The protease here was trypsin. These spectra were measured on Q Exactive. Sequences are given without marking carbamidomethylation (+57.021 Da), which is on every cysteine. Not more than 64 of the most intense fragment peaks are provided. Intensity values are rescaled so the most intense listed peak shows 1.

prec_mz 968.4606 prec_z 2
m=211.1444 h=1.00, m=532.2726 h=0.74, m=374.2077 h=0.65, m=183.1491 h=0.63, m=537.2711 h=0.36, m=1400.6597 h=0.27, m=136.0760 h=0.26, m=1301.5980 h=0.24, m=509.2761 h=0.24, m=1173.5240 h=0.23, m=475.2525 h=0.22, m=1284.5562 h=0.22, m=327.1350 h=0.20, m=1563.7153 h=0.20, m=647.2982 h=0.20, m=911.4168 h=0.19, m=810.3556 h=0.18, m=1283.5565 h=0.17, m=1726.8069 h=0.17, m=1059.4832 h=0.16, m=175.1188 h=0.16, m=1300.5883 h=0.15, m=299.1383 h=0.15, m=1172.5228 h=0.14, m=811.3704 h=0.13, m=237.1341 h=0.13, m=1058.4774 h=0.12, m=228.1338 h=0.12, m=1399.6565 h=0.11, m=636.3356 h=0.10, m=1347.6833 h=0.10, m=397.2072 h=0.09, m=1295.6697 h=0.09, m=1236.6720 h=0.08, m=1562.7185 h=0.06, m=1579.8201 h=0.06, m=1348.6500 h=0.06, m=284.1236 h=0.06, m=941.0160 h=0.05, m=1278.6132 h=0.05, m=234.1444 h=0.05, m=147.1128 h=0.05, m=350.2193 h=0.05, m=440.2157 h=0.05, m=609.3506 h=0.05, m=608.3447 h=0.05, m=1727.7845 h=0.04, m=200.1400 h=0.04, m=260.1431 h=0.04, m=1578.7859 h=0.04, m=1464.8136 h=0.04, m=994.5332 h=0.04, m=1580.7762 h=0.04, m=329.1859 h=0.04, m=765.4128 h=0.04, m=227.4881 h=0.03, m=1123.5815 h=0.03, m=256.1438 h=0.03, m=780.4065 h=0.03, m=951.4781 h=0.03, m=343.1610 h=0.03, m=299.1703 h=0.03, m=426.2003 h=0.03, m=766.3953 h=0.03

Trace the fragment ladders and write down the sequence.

The precursor m/z of 968.4606 at charge 2+ translates to a neutral mass of 1934.907 Da.

From the C-terminus, the y series, with water plus one proton (19.018) as its origin:
y1 147.1128: +128.0950 = K
y2 234.1444: +87.0316 = S
y 475.2525: +241.1081 = an unresolved gap
y 532.2726: +57.0201 = G
y 647.2982: +115.0256 = D
y 810.3556: +163.0574 = Y
y 911.4168: +101.0612 = T
y 1058.4774: +147.0606 = F
y 1172.5228: +114.0454 = N
y 1300.5883: +128.0655 = Q
y 1399.6565: +99.0682 = V
y 1562.7185: +163.0620 = Y
From the last y ion to the intact peptide (MH+): 373.20 = an unresolved gap

Reading the b ions from the N-terminus, with a proton (1.007) as the start:
b2 211.1444: +210.1371 = tentatively L/I + P, order unknown
b3 374.2077: +163.0633 = Y
b4 537.2711: +163.0634 = Y
b5 636.3356: +99.0645 = V

These singly charged ions give only part of the sequence: [210.1371]YYVQNFTYDG[241.1081]SK.

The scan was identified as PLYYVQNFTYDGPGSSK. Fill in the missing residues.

The gap of 210.1371 is PL, calculated 210.137.
The gap of 241.1081 is PGS, calculated 241.106.
The peptide's calculated mass is 1934.905 Da.

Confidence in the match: 99%
Labelled peaks:
Imm-Y: 136.08
y1: 147.11
a2: 183.15
VQ-CO internal: 200.14
b2: 211.14
VQ internal: 228.13
y2: 234.14
YY-CO internal: 299.14
YY internal: 327.14
b3: 374.21
YYV internal: 426.20
LYY internal: 440.22
y5: 475.25
a4: 509.28
y6: 532.27
b4: 537.27
a5: 608.34
b5: 636.34
y7: 647.30
y8: 810.36
y9: 911.42
y10: 1058.48
y10 13C: 1059.48
y11: 1172.52
y12-NH3: 1283.56
y12-NH3 13C: 1284.56
y12: 1300.59
y13: 1399.66
y14: 1562.72